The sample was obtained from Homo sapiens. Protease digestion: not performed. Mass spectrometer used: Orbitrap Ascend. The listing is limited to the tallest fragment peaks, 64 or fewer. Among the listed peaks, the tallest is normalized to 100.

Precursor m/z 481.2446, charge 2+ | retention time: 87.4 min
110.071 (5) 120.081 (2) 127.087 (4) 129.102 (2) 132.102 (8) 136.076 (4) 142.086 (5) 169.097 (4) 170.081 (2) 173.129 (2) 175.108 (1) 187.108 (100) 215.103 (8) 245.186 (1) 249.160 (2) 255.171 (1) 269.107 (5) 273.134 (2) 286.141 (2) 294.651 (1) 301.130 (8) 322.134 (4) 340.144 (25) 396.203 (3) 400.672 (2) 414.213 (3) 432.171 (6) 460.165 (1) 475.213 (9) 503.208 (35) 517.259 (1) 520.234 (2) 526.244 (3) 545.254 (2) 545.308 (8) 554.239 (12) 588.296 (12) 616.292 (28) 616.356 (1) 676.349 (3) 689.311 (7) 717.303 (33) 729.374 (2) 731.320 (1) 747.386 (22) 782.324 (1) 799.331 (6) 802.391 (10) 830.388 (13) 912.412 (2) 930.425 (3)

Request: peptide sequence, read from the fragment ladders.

For precursor m/z 481.2446 and charge 2+: neutral mass 960.475 Da.

Reading from the C-terminal end, the y series starts at water plus a proton (19.018):
y1 132.102: +113.084 = L/I
y2 245.186: +113.084 = L/I
y4 545.308: +300.122 = possibly H + Y, or N + W (order not shown)
y5 676.349: +131.041 = M
y6 747.386: +71.037 = A
MH+ exceeds the last y ion by 214.10, corresponding to possibly D + V (order not shown)

Start at 1.007 (a proton) and follow the b series from the N-terminus:
b2 215.103: +214.096 = possibly D + V (order not shown)
b3 286.141: +71.038 = A
b5 554.239: +268.098 = possibly H + M (order not shown)
b6 717.303: +163.064 = Y
b7 830.388: +113.085 = L/I
MH+ less water exceeds the last b ion by 113.08, corresponding to L/I

Given the precursor mass, the b ion at 554.239 and the y ion at 545.308 break bonds that are 137.06 apart: H

That gives <214.096>AMHYLL; these steps do not settle the rest. Any L could be I.

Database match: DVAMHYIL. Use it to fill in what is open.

214.096: DV, 214.095 by calculation
Calculated mass 960.474 Da; observed 960.475 Da.

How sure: 99%
Labelled peaks: 132.102 [y1+ +L]; 245.186 [y2+ +I]; 545.308 [y4+ +HY]; 676.349 [y5+ +M]; 747.386 [y6+ +A]; 215.103 [b2+ +DV]; 286.141 [b3+ +A]; 554.239 [b5+ +MH]; 717.303 [b6+ +Y]; 830.388 [b7+ +I]; 187.108 [a2+]; 526.244 [a5+]; 689.311 [a6+]; 802.391 [a7+]; 269.107 [MH internal]; 273.134 [HY-CO internal]; 301.130 [HY internal]; 340.144 [AMH internal]; 414.213 [HYI internal]; 432.171 [MHY internal]; 503.208 [AMHY internal]; 545.254 [MHYI internal]; 110.071 [H immonium]; 136.076 [Y immonium]